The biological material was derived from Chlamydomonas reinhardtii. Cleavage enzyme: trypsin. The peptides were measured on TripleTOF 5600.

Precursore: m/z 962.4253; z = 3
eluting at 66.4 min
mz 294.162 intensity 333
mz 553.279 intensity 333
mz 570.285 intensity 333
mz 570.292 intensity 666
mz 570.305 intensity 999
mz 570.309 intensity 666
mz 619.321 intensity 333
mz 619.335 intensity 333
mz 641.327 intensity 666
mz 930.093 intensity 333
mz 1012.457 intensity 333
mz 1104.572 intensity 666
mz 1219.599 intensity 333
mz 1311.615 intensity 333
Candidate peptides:
1. RHPLDLWADDEGADDS(ph)DGGAAAPGPGSR (0.60)
2. none of these (0.40)
Neutral mass: 2884.254 Da
Explained peaks:
ion	m/z
y6	570.305
b9	1104.572
b2	294.162
y6-17	553.279
b5	619.335
b10	1219.599